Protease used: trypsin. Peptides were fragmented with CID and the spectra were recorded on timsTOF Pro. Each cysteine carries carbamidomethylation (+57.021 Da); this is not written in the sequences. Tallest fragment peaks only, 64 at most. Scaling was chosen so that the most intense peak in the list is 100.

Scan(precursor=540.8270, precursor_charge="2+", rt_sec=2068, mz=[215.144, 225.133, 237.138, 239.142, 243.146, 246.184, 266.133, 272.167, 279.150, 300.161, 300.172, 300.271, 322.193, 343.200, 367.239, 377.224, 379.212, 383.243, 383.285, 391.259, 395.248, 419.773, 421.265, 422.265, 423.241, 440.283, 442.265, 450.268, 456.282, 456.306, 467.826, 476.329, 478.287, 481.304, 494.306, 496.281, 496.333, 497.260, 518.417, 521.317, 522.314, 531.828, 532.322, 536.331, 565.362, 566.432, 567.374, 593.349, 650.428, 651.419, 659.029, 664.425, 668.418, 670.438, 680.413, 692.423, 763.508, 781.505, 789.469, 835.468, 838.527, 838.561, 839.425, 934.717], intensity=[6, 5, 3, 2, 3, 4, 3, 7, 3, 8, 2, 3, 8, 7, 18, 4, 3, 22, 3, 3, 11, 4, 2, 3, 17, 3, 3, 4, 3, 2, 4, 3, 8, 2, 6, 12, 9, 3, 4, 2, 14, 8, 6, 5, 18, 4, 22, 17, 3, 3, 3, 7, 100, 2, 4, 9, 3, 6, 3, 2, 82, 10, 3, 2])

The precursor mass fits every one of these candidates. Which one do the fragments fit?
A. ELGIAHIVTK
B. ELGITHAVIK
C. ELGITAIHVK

C, namely ELGITAIHVK.

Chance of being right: 99%
Ion assignments: 215.144 [a2]; 237.138 [HV internal]; 246.184 [y2]; 272.167 [a3]; 300.161 [b3]; 322.193 [AIH internal]; 343.200 [GITA internal]; 383.243 [y3]; 391.259 [y7++]; 419.773 [y8++]; 423.241 [TAIH internal]; 496.281 [b5-H2O]; 496.333 [y4]; 531.828 [precursor-H2O++]; 532.322 [precursor-NH3++]; 567.374 [y5]; 668.418 [y6]; 680.413 [b7-H2O]; 781.505 [y7]; 835.468 [b8]; 838.527 [y8]